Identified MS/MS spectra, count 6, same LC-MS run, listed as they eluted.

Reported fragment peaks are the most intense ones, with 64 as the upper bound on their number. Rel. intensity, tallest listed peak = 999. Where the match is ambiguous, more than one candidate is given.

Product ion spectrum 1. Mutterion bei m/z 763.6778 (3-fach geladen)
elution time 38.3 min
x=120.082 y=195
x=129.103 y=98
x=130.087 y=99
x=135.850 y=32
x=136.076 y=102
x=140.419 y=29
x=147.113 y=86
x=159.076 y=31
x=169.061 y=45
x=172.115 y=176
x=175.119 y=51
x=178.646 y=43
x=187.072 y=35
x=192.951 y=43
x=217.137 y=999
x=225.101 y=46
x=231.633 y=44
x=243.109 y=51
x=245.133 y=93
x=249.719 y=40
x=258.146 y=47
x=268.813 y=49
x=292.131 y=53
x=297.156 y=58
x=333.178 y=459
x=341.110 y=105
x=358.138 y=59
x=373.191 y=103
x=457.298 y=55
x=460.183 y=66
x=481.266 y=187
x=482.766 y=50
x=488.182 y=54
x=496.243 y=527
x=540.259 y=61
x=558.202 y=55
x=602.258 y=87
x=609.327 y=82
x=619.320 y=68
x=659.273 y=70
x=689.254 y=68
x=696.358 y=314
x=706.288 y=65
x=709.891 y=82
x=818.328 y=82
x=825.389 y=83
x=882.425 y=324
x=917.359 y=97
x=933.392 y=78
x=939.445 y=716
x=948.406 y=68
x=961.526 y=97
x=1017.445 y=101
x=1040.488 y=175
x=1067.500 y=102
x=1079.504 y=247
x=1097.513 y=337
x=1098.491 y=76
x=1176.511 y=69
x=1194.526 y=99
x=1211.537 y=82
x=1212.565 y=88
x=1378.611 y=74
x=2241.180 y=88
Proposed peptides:
1) MIQGGDFSNQNGTGGESIYGEK - confident
Ion assignments:
x=120.082 y=195 (immonium F)
x=129.103 y=98 (y1-H2O+)
x=130.087 y=99 (y1-NH3+)
x=135.850 y=32 (?)
x=136.076 y=102 (immonium Y)
x=140.419 y=29 (?)
x=147.113 y=86 (y1+)
x=159.076 y=31 (int GT)
x=169.061 y=45 (int GE-H2O)
x=172.115 y=176 (?)
x=175.119 y=51 (?)
x=178.646 y=43 (?)
x=187.072 y=35 (int GE)
x=192.951 y=43 (?)
x=217.137 y=999 (a2+)
x=225.101 y=46 (?)
x=231.633 y=44 (?)
x=243.109 y=51 (int NQ)
x=245.133 y=93 (b2+)
x=249.719 y=40 (?)
x=258.146 y=47 (y2-H2O+)
x=268.813 y=49 (?)
x=292.131 y=53 (?)
x=297.156 y=58 (?)
x=333.178 y=459 (y3+)
x=341.110 y=105 (?)
x=358.138 y=59 (int QGGD)
x=373.191 y=103 (b3+)
x=457.298 y=55 (?)
x=460.183 y=66 (?)
x=481.266 y=187 (?)
x=482.766 y=50 (?)
x=488.182 y=54 (?)
x=496.243 y=527 (y4+)
x=540.259 y=61 (y11-H2O++)
x=558.202 y=55 (?)
x=602.258 y=87 (b6+)
x=609.327 y=82 (y5+)
x=619.320 y=68 (?)
x=659.273 y=70 (?)
x=689.254 y=68 (?)
x=696.358 y=314 (y6+)
x=706.288 y=65 (?)
x=709.891 y=82 (?)
x=818.328 y=82 (?)
x=825.389 y=83 (y7+)
x=882.425 y=324 (y8+)
x=917.359 y=97 (?)
x=933.392 y=78 (b9-NH3+)
x=939.445 y=716 (y9+)
x=948.406 y=68 (?)
x=961.526 y=97 (?)
x=1017.445 y=101 (?)
x=1040.488 y=175 (y10+)
x=1067.500 y=102 (?)
x=1079.504 y=247 (y21++)
x=1097.513 y=337 (y11+)
x=1098.491 y=76 (?)
x=1176.511 y=69 (?)
x=1194.526 y=99 (y12-NH3+)
x=1211.537 y=82 (?)
x=1212.565 y=88 (?)
x=1378.611 y=74 (?)
x=2241.180 y=88 (?)

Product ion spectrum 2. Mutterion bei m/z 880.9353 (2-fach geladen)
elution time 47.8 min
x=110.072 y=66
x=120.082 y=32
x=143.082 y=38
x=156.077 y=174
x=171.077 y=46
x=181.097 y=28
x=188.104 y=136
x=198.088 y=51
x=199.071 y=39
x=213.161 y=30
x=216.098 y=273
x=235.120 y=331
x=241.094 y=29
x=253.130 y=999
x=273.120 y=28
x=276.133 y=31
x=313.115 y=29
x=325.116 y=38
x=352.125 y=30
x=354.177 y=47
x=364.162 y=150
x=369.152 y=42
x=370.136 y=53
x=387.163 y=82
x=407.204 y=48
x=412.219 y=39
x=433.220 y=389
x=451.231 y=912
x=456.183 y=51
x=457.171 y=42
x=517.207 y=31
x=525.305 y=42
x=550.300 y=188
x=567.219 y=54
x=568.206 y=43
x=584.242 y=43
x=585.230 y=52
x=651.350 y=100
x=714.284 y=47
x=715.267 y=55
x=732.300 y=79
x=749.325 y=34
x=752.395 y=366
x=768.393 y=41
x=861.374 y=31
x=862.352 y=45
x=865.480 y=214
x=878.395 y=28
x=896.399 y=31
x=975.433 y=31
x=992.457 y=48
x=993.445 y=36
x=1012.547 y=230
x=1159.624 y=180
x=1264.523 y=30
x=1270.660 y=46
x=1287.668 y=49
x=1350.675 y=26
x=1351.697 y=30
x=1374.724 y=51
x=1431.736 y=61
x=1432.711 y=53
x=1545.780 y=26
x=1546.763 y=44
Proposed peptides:
1) NTNGSQFFITTVPTPH - confident
Ion assignments:
x=110.072 y=66 (immonium H)
x=120.082 y=32 (immonium F)
x=143.082 y=38 (?)
x=156.077 y=174 (y1+)
x=171.077 y=46 (?)
x=181.097 y=28 (?)
x=188.104 y=136 (a2+)
x=198.088 y=51 (b2-H2O+)
x=199.071 y=39 (b2-NH3+)
x=213.161 y=30 (?)
x=216.098 y=273 (b2+)
x=235.120 y=331 (y2-H2O+)
x=241.094 y=29 (?)
x=253.130 y=999 (y2+)
x=273.120 y=28 (int TNG)
x=276.133 y=31 (int QF)
x=313.115 y=29 (b3-NH3+)
x=325.116 y=38 (?)
x=352.125 y=30 (?)
x=354.177 y=47 (y3+)
x=364.162 y=150 (?)
x=369.152 y=42 (b4-H2O+)
x=370.136 y=53 (b4-NH3+)
x=387.163 y=82 (b4+)
x=407.204 y=48 (?)
x=412.219 y=39 (?)
x=433.220 y=389 (y4-H2O+)
x=451.231 y=912 (y4+)
x=456.183 y=51 (b5-H2O+)
x=457.171 y=42 (b5-NH3+)
x=517.207 y=31 (?)
x=525.305 y=42 (?)
x=550.300 y=188 (y5+)
x=567.219 y=54 (?)
x=568.206 y=43 (?)
x=584.242 y=43 (b6-H2O+)
x=585.230 y=52 (b6-NH3+)
x=651.350 y=100 (y6+)
x=714.284 y=47 (?)
x=715.267 y=55 (?)
x=732.300 y=79 (b7-NH3+)
x=749.325 y=34 (b7+)
x=752.395 y=366 (y7+)
x=768.393 y=41 (?)
x=861.374 y=31 (?)
x=862.352 y=45 (?)
x=865.480 y=214 (y8+)
x=878.395 y=28 (?)
x=896.399 y=31 (b8+)
x=975.433 y=31 (?)
x=992.457 y=48 (b9-NH3+)
x=993.445 y=36 (?)
x=1012.547 y=230 (y9+)
x=1159.624 y=180 (y10+)
x=1264.523 y=30 (?)
x=1270.660 y=46 (y11-NH3+)
x=1287.668 y=49 (y11+)
x=1350.675 y=26 (?)
x=1351.697 y=30 (?)
x=1374.724 y=51 (y12+)
x=1431.736 y=61 (y13+)
x=1432.711 y=53 (?)
x=1545.780 y=26 (y14+)
x=1546.763 y=44 (?)

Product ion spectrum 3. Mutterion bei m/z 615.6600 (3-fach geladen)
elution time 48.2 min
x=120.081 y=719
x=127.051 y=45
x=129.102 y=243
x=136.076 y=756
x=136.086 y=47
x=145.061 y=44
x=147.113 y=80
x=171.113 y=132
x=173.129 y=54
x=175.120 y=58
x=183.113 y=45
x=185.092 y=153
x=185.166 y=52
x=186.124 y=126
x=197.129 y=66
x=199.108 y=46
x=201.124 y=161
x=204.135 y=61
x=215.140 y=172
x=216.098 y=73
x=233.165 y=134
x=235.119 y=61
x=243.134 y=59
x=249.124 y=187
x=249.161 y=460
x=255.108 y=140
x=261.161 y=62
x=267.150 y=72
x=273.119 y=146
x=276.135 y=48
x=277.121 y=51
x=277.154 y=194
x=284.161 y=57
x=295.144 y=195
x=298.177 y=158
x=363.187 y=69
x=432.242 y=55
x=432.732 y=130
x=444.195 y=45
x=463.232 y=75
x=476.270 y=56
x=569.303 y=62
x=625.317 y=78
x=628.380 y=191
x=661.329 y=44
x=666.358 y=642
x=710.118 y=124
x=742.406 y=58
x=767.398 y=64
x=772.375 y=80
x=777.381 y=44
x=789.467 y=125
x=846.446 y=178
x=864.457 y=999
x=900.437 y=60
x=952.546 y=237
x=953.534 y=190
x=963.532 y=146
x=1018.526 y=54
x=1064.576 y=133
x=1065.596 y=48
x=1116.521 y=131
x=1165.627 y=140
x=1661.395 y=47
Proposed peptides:
1) GSQFFITTVPTPHLDGK - confident
Ion assignments:
x=120.081 y=719 (immonium F)
x=127.051 y=45 (b2-H2O+)
x=129.102 y=243 (y1-H2O+)
x=136.076 y=756 (?)
x=136.086 y=47 (?)
x=145.061 y=44 (b2+)
x=147.113 y=80 (y1+)
x=171.113 y=132 (int PT-CO)
x=173.129 y=54 (int TV-CO)
x=175.120 y=58 (?)
x=183.113 y=45 (int TV-H2O)
x=185.092 y=153 (?)
x=185.166 y=52 (?)
x=186.124 y=126 (y2-H2O+)
x=197.129 y=66 (int VP)
x=199.108 y=46 (int PT)
x=201.124 y=161 (int TV)
x=204.135 y=61 (y2+)
x=215.140 y=172 (int IT)
x=216.098 y=73 (int SQ)
x=233.165 y=134 (int FI-CO)
x=235.119 y=61 (int PH)
x=243.134 y=59 (?)
x=249.124 y=187 (?)
x=249.161 y=460 (?)
x=255.108 y=140 (b3-H2O+)
x=261.161 y=62 (int FI)
x=267.150 y=72 (int FF-CO)
x=273.119 y=146 (b3+)
x=276.135 y=48 (int QF)
x=277.121 y=51 (?)
x=277.154 y=194 (?)
x=284.161 y=57 (?)
x=295.144 y=195 (int FF)
x=298.177 y=158 (int TVP)
x=363.187 y=69 (?)
x=432.242 y=55 (y4+)
x=432.732 y=130 (y8++)
x=444.195 y=45 (?)
x=463.232 y=75 (int PHLD)
x=476.270 y=56 (?)
x=569.303 y=62 (y5+)
x=625.317 y=78 (?)
x=628.380 y=191 (?)
x=661.329 y=44 (int PTPHLD)
x=666.358 y=642 (y6+)
x=710.118 y=124 (?)
x=742.406 y=58 (?)
x=767.398 y=64 (?)
x=772.375 y=80 (?)
x=777.381 y=44 (?)
x=789.467 y=125 (?)
x=846.446 y=178 (y8-H2O+)
x=864.457 y=999 (y8+)
x=900.437 y=60 (?)
x=952.546 y=237 (?)
x=953.534 y=190 (?)
x=963.532 y=146 (y9+)
x=1018.526 y=54 (?)
x=1064.576 y=133 (y10+)
x=1065.596 y=48 (?)
x=1116.521 y=131 (?)
x=1165.627 y=140 (y11+)
x=1661.395 y=47 (?)

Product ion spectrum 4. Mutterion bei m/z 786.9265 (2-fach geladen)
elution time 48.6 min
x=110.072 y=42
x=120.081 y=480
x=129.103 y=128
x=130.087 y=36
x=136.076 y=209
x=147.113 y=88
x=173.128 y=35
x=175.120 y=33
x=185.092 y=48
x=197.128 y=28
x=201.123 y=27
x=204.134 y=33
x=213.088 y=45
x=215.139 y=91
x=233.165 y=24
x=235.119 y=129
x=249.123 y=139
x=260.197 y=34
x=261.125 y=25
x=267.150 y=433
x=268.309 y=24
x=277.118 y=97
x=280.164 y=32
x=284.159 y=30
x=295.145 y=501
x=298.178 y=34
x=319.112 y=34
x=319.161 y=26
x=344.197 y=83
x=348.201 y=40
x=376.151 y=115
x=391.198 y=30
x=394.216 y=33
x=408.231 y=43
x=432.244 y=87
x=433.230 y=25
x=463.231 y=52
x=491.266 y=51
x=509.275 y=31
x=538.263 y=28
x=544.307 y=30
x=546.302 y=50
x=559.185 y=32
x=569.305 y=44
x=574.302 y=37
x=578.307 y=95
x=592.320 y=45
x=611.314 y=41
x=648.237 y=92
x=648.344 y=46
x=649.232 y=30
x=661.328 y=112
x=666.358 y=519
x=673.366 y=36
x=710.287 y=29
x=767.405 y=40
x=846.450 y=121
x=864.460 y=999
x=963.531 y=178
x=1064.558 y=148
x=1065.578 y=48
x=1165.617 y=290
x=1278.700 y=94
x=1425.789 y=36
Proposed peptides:
1) FFITTVPTPHLDGK - confident
Ion assignments:
x=110.072 y=42 (immonium H)
x=120.081 y=480 (immonium F)
x=129.103 y=128 (y1-H2O+)
x=130.087 y=36 (y1-NH3+)
x=136.076 y=209 (?)
x=147.113 y=88 (y1+)
x=173.128 y=35 (int TV-CO)
x=175.120 y=33 (?)
x=185.092 y=48 (?)
x=197.128 y=28 (int VP)
x=201.123 y=27 (int TV)
x=204.134 y=33 (y2+)
x=213.088 y=45 (?)
x=215.139 y=91 (int IT)
x=233.165 y=24 (?)
x=235.119 y=129 (int PH)
x=249.123 y=139 (?)
x=260.197 y=34 (?)
x=261.125 y=25 (?)
x=267.150 y=433 (a2+)
x=268.309 y=24 (?)
x=277.118 y=97 (?)
x=280.164 y=32 (int TVP-H2O)
x=284.159 y=30 (?)
x=295.145 y=501 (b2+)
x=298.178 y=34 (int TVP)
x=319.112 y=34 (?)
x=319.161 y=26 (y3+)
x=344.197 y=83 (?)
x=348.201 y=40 (int PHL)
x=376.151 y=115 (?)
x=391.198 y=30 (?)
x=394.216 y=33 (?)
x=408.231 y=43 (b3+)
x=432.244 y=87 (y4+)
x=433.230 y=25 (?)
x=463.231 y=52 (int PHLD)
x=491.266 y=51 (b4-H2O+)
x=509.275 y=31 (b4+)
x=538.263 y=28 (?)
x=544.307 y=30 (?)
x=546.302 y=50 (int PTPHL)
x=559.185 y=32 (?)
x=569.305 y=44 (y5+)
x=574.302 y=37 (y11-H2O++)
x=578.307 y=95 (?)
x=592.320 y=45 (b5-H2O+)
x=611.314 y=41 (?)
x=648.237 y=92 (?)
x=648.344 y=46 (y6-H2O+)
x=649.232 y=30 (?)
x=661.328 y=112 (int PTPHLD)
x=666.358 y=519 (y6+)
x=673.366 y=36 (?)
x=710.287 y=29 (?)
x=767.405 y=40 (y7+)
x=846.450 y=121 (y8-H2O+)
x=864.460 y=999 (y8+)
x=963.531 y=178 (y9+)
x=1064.558 y=148 (y10+)
x=1065.578 y=48 (?)
x=1165.617 y=290 (y11+)
x=1278.700 y=94 (y12+)
x=1425.789 y=36 (y13+)

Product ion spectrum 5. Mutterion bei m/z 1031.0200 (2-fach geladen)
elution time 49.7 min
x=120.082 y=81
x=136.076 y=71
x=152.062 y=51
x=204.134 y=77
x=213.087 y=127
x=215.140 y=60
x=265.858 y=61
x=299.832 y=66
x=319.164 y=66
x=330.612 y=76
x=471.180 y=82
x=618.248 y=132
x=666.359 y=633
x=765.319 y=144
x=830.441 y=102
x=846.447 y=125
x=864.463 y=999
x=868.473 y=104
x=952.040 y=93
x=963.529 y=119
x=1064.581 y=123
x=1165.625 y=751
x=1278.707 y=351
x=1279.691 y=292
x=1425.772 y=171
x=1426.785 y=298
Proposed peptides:
1) TN(deam)GSQFFITTVPTPHLDGK - fairly confident
2) TNGSQ(deam)FFITTVPTPHLDGK - doubtful
The site of the modification is ambiguous.
Ion assignments (best match):
x=120.082 y=81 (immonium F)
x=136.076 y=71 (?)
x=152.062 y=51 (?)
x=204.134 y=77 (y2+)
x=213.087 y=127 (?)
x=215.140 y=60 (int IT)
x=265.858 y=61 (?)
x=299.832 y=66 (?)
x=319.164 y=66 (y3+)
x=330.612 y=76 (?)
x=471.180 y=82 (b5-H2O+)
x=618.248 y=132 (b6-H2O+)
x=666.359 y=633 (y6+)
x=765.319 y=144 (b7-H2O+)
x=830.441 y=102 (?)
x=846.447 y=125 (y8-H2O+)
x=864.463 y=999 (y8+)
x=868.473 y=104 (?)
x=952.040 y=93 (?)
x=963.529 y=119 (y9+)
x=1064.581 y=123 (y10+)
x=1165.625 y=751 (y11+)
x=1278.707 y=351 (y12+)
x=1279.691 y=292 (?)
x=1425.772 y=171 (y13+)
x=1426.785 y=298 (?)

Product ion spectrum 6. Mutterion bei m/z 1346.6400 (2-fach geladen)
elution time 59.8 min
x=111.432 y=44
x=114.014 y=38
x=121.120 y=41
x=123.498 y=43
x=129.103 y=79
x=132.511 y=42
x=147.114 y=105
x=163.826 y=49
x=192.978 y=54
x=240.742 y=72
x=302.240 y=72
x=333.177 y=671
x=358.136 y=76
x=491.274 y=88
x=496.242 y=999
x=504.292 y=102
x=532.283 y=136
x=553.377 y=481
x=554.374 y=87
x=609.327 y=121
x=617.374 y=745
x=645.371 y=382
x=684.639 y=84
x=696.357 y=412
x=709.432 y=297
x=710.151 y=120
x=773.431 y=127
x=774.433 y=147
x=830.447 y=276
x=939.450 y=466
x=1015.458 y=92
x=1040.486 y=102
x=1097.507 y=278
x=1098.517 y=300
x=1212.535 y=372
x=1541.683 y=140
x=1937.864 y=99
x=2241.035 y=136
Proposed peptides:
1) KKFMIQGGDFSNQNGTGGESIYGEK - fairly confident
Ion assignments:
x=111.432 y=44 (?)
x=114.014 y=38 (?)
x=121.120 y=41 (?)
x=123.498 y=43 (?)
x=129.103 y=79 (y1-H2O+)
x=132.511 y=42 (?)
x=147.114 y=105 (y1+)
x=163.826 y=49 (?)
x=192.978 y=54 (?)
x=240.742 y=72 (?)
x=302.240 y=72 (?)
x=333.177 y=671 (y3+)
x=358.136 y=76 (int QGGD)
x=491.274 y=88 (?)
x=496.242 y=999 (y4+)
x=504.292 y=102 (?)
x=532.283 y=136 (?)
x=553.377 y=481 (?)
x=554.374 y=87 (?)
x=609.327 y=121 (y5+)
x=617.374 y=745 (?)
x=645.371 y=382 (?)
x=684.639 y=84 (?)
x=696.357 y=412 (y6+)
x=709.432 y=297 (?)
x=710.151 y=120 (?)
x=773.431 y=127 (?)
x=774.433 y=147 (?)
x=830.447 y=276 (?)
x=939.450 y=466 (y9+)
x=1015.458 y=92 (?)
x=1040.486 y=102 (y10+)
x=1097.507 y=278 (y11+)
x=1098.517 y=300 (y11+ isotope)
x=1212.535 y=372 (?)
x=1541.683 y=140 (?)
x=1937.864 y=99 (?)
x=2241.035 y=136 (?)

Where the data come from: Biological source: Homo sapiens. Fragmentation used: HCD.